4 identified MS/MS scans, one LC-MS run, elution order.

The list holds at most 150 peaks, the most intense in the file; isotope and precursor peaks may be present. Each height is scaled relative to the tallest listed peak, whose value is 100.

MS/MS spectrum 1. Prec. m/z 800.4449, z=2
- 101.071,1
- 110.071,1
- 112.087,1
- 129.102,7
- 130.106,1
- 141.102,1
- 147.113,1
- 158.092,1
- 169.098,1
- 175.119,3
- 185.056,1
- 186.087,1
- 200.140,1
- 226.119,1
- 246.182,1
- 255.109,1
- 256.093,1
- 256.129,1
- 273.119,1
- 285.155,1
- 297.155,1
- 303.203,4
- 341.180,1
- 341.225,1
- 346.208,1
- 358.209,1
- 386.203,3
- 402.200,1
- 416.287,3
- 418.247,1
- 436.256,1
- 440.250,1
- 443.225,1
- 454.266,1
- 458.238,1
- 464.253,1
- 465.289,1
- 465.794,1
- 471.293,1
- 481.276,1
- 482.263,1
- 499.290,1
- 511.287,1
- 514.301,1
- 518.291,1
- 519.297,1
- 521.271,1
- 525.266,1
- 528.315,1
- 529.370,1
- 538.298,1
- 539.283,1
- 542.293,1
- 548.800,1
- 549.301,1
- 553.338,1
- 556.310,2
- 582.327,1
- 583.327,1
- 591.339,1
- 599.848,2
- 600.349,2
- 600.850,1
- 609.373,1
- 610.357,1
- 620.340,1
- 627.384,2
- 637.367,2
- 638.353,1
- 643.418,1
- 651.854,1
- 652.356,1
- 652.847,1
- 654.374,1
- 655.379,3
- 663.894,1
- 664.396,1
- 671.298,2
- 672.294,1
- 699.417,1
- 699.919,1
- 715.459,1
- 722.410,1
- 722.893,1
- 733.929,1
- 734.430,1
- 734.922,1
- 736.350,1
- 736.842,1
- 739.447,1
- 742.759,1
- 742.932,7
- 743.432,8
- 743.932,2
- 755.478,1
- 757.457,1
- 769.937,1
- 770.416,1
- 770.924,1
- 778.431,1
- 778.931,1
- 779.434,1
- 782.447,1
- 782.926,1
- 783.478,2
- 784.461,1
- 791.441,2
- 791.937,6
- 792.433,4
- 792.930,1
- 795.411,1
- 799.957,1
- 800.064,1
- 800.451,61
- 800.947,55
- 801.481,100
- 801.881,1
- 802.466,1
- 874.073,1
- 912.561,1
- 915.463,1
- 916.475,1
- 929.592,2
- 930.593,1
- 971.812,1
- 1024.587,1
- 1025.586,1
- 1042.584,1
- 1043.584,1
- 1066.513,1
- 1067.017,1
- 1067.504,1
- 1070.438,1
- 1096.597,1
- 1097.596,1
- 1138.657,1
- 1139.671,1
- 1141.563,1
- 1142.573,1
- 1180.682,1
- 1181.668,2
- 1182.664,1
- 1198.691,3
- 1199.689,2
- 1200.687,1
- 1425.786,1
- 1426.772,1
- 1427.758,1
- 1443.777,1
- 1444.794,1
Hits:
1. DSAKPGDTITLGIRR (prob. 0.99)
Precursor error: +0.8 ppm
Cleavages seen: 7 of 14
Fragment assignments:
- immonium R-NH3, 112.087
- y_1-NH3, 158.092
- y_1, 175.119
- b_2-H2O, 185.056
- b_3-H2O, 256.093
- b_4, 402.200
- b_9 2+, 443.225
- y_9-NH3 2+, 514.301
- y_11-NH3 2+, 591.339
- y_11 2+, 599.848
- y_11 2+ iso1, 600.349
- y_11 2+ iso2, 600.850
- y_12-NH3 2+, 655.379
- y_12 2+, 663.894
- y_12 2+ iso1, 664.396
- b_7, 671.298
- y_13 2+, 699.417
- y_13 2+ iso1, 699.919
- y_6, 715.459
- y_14-H2O 2+, 733.929
- y_14-H2O 2+ iso1, 734.430
- y_14 2+, 742.932
- y_14 2+ iso1, 743.432
- y_14 2+ iso2, 743.932
- precursor-H2O 2+, 791.441
- precursor-NH3 2+, 791.937
- precursor-NH3 2+ iso1, 792.433
- precursor-NH3 2+ iso2, 792.930
- precursor 2+, 800.451
- precursor 2+ iso1, 800.947
- y_8-NH3, 912.561
- y_8, 929.592
- y_8 iso1, 930.593
- y_11-H2O, 1180.682
- y_11-NH3, 1181.668
- y_11-NH3 iso1, 1182.664
- y_11, 1198.691
- y_11 iso1, 1199.689
- y_11 iso2, 1200.687
- b_14, 1425.786

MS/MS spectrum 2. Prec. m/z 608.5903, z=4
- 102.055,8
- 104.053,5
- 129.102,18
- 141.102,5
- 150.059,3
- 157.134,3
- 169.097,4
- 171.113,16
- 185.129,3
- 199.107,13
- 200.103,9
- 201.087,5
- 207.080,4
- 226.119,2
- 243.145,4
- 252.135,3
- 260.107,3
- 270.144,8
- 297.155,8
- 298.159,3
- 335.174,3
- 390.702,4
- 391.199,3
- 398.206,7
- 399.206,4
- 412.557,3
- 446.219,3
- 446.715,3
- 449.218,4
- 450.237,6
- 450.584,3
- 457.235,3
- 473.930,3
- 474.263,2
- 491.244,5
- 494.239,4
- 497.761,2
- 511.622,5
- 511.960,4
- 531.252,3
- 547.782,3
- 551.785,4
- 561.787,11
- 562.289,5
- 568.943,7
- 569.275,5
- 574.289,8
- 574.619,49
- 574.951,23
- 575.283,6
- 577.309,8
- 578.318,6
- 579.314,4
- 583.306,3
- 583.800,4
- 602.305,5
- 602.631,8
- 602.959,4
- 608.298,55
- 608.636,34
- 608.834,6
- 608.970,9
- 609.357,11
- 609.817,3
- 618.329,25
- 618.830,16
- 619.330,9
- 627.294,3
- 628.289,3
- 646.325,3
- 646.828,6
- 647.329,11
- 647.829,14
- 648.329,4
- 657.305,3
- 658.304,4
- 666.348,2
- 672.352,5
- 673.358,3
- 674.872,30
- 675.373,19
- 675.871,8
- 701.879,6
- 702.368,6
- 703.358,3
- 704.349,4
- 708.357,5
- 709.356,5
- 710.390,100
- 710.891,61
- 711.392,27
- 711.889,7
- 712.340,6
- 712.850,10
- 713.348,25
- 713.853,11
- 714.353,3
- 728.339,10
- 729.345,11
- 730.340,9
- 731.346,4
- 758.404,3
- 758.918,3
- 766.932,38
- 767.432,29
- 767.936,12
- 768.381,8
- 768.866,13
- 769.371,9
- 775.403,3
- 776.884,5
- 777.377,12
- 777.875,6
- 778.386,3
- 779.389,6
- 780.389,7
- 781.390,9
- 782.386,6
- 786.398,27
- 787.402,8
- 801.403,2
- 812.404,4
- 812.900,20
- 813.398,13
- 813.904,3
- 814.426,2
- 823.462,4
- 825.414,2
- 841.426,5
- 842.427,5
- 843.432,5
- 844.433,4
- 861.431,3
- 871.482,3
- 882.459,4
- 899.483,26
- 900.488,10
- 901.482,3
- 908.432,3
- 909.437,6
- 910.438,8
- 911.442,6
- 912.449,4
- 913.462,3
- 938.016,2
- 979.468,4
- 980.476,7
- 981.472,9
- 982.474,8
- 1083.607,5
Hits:
1. KLSVEDNLLAILQTRKDMTSR (prob. 0.99)
Precursor error: +2.3 ppm
Cleavages seen: 10 of 20
Fragment assignments:
- immonium E, 102.055
- immonium M, 104.053
- y_10 3+, 412.557
- y_12 3+, 473.930
- y_12 3+ iso1, 474.263
- y_4, 494.239
- y_8 2+, 497.761
- y_13 3+, 511.622
- y_13 3+ iso1, 511.960
- y_9 2+, 561.787
- y_9 2+ iso1, 562.289
- y_10 2+, 618.329
- y_10 2+ iso1, 618.830
- y_10 2+ iso2, 619.330
- y_11-NH3 2+, 666.348
- b_6, 672.352
- b_6 iso1, 673.358
- y_11 2+, 674.872
- y_11 2+ iso1, 675.373
- y_11 2+ iso2, 675.871
- y_12-NH3 2+, 701.879
- y_12 2+, 710.390
- y_12 2+ iso1, 710.891
- y_12 2+ iso2, 711.392
- y_12 2+ iso3, 711.889
- a_7, 758.404
- y_13 2+, 766.932
- y_13 2+ iso1, 767.432
- y_13 2+ iso2, 767.936
- b_7-H2O, 768.381
- b_7, 786.398
- b_7 iso1, 787.402
- y_14 2+, 823.462
- y_15-H2O 2+, 871.482
- b_8-NH3, 882.459
- b_8, 899.483
- b_8 iso1, 900.488
- y_16 2+, 938.016
- b_10, 1083.607
Looks chimeric with: TPAQMGAALAEAMKNKGM, charge 3, m/z 607.30; its peaks: y_1 150.059, b_2 199.107, y_2 207.080, b_3 270.144, y_3 335.174, b_4 398.206, y_4 449.218, y_5 577.309, b_7 657.305, y_6 708.357, b_8 728.339, y_7 779.389, b_9 841.426, y_8 908.432, y_9 979.468

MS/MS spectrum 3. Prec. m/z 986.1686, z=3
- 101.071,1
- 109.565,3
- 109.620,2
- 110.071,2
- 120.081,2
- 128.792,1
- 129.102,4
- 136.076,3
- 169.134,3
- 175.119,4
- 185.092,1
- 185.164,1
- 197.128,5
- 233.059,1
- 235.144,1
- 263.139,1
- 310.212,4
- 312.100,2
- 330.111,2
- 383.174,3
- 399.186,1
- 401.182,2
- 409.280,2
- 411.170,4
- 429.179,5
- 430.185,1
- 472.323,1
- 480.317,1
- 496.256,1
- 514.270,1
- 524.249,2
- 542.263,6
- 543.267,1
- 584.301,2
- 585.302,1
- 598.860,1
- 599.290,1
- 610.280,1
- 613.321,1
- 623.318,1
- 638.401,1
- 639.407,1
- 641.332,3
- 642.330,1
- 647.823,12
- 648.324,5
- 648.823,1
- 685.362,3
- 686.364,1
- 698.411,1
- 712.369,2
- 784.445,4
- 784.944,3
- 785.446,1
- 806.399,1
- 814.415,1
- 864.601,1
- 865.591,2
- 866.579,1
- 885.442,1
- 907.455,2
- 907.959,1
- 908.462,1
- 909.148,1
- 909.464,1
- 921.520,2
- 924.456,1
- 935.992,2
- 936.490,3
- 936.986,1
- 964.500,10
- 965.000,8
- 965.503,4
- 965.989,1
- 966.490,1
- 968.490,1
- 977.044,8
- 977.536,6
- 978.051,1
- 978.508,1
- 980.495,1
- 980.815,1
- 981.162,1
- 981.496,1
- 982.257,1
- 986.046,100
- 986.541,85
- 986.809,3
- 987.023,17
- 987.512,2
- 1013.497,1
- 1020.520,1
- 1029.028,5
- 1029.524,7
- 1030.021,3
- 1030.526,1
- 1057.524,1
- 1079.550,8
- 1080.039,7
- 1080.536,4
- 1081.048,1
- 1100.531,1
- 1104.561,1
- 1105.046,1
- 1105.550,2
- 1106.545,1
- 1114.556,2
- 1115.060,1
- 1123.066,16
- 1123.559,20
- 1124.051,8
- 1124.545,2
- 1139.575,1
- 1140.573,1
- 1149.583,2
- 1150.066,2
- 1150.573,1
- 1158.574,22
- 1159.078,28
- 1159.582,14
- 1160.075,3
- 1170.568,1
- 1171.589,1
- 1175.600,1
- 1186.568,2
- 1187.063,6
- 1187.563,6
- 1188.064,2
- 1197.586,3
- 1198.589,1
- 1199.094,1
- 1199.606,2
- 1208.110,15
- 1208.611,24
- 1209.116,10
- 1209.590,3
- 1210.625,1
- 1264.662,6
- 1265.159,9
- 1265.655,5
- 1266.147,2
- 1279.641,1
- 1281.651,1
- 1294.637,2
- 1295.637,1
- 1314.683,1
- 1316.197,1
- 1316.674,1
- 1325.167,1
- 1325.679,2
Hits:
1. ECPVIVASTEGGMDIEEVAATRPEAIIR (prob. 0.99)
Precursor error: +5.3 ppm
Cleavages seen: 15 of 27
Fragment assignments:
- int PV-CO, 169.134
- y_1, 175.119
- int PV, 197.128
- b_2, 233.059
- int PVI, 310.212
- b_3-H2O, 312.100
- b_3, 330.111
- a_4, 401.182
- int PVIV, 409.280
- b_4-H2O, 411.170
- b_4, 429.179
- b_4 iso1, 430.185
- y_4, 472.323
- int PVIVA, 480.317
- a_5, 514.270
- b_5-H2O, 524.249
- b_5, 542.263
- b_5 iso1, 543.267
- y_11 2+, 598.860
- b_6-H2O, 623.318
- b_6, 641.332
- b_6 iso1, 642.330
- y_6, 698.411
- b_7, 712.369
- y_14 2+, 784.445
- y_14 2+ iso1, 784.944
- y_14 2+ iso2, 785.446
- y_17 2+, 935.992
- y_17 2+ iso1, 936.490
- y_17 2+ iso2, 936.986
- y_18 2+, 964.500
- y_18 2+ iso1, 965.000
- y_18 2+ iso2, 965.503
- precursor-NH3 3+, 980.495
- y_19-NH3 2+, 1020.520
- y_19 2+, 1029.028
- y_19 2+ iso1, 1029.524
- y_19 2+ iso2, 1030.021
- y_19 2+ iso3, 1030.526
- y_20 2+, 1079.550
- y_21-NH3 2+, 1114.556
- y_21-NH3 2+ iso1, 1115.060
- y_21 2+, 1123.066
- y_21 2+ iso1, 1123.559
- y_21 2+ iso2, 1124.051
- y_21 2+ iso3, 1124.545
- y_22-H2O 2+, 1149.583
- y_22-NH3 2+, 1150.066
- y_22-NH3 2+ iso1, 1150.573
- y_22 2+, 1158.574
- y_22 2+ iso1, 1159.078
- y_22 2+ iso2, 1159.582
- y_22 2+ iso3, 1160.075
- y_23-NH3 2+, 1199.606
- y_23 2+, 1208.110
- y_23 2+ iso1, 1208.611
- y_23 2+ iso2, 1209.116
- y_24 2+, 1264.662
- y_24 2+ iso1, 1265.159
- y_24 2+ iso2, 1265.655
- y_24 2+ iso3, 1266.147

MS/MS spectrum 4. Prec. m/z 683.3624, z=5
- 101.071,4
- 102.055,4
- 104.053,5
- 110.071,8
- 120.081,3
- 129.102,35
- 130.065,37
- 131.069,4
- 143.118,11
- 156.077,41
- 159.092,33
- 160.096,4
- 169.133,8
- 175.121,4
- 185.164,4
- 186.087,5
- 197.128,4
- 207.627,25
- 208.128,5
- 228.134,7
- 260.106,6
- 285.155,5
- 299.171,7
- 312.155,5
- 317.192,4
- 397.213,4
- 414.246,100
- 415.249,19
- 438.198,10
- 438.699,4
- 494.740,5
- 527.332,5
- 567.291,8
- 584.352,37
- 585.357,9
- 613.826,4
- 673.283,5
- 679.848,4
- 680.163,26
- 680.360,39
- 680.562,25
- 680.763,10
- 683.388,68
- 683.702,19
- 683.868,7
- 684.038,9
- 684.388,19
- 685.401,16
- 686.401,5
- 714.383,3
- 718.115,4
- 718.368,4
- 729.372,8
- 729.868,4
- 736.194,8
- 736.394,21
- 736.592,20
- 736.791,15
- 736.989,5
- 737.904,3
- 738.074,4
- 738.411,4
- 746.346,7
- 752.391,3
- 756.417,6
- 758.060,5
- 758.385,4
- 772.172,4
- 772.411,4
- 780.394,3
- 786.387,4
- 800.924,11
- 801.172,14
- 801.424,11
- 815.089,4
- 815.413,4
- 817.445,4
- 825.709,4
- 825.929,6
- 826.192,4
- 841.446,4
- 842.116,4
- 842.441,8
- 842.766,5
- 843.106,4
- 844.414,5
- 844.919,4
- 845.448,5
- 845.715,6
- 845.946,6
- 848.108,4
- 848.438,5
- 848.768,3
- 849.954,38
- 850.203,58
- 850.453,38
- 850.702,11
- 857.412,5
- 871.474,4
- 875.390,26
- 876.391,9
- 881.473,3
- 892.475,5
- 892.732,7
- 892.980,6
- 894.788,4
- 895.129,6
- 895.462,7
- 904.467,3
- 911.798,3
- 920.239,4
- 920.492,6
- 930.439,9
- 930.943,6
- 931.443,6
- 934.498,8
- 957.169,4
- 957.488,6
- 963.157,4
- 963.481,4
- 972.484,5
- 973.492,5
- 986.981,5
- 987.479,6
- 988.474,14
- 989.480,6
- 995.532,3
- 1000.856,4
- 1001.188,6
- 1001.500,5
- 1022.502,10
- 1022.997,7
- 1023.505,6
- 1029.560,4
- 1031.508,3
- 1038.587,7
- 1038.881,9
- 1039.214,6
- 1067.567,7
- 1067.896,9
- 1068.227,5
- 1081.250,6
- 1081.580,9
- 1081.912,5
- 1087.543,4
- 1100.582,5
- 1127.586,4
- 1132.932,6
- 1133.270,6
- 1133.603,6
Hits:
1. MQKEDGGLLKEEVTEGDIAKVVATWTGIPAAR (prob. 0.90)
Precursor error: +1.4 ppm
Cleavages seen: 15 of 31
Fragment assignments:
- immonium Q, 101.071
- immonium E, 102.055
- immonium M, 104.053
- immonium W, 159.092
- immonium W iso1, 160.096
- y_1, 175.121
- y_4 2+, 207.627
- y_4 2+ iso1, 208.128
- int GGL, 228.134
- b_2, 260.106
- y_3, 317.192
- y_4, 414.246
- y_4 iso1, 415.249
- y_5, 527.332
- y_6, 584.352
- y_6 iso1, 585.357
- y_7, 685.401
- y_7 iso1, 686.401
- b_13 2+, 729.372
- b_13 2+ iso1, 729.868
- b_15 2+, 844.414
- b_15 2+ iso1, 844.919
- b_24 3+, 848.108
- b_24 3+ iso1, 848.438
- b_24 3+ iso2, 848.768
- y_8, 871.474
- b_17 2+, 930.439
- b_17 2+ iso1, 930.943
- b_17 2+ iso2, 931.443
- b_9, 972.484
- b_9 iso1, 973.492
- b_18 2+, 986.981
- b_18 2+ iso1, 987.479
- b_19 2+, 1022.502
- b_19 2+ iso1, 1022.997
- b_19 2+ iso2, 1023.505
- b_10, 1100.582

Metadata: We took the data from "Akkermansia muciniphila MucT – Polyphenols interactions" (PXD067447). The sample under study is from Akkermansia muciniphila ATCC BAA-835. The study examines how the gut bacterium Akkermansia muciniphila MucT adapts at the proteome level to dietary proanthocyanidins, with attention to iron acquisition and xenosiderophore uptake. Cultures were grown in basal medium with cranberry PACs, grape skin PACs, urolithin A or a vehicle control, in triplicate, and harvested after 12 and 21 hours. The sample: strain: MucT (ATCC BAA-835); material: cells; medium: basal medium; treatment: vehicle control; time: 21 h. Digestion: trypsin. Which instrument and fragmentation? Orbitrap Exploris 480 and HCD.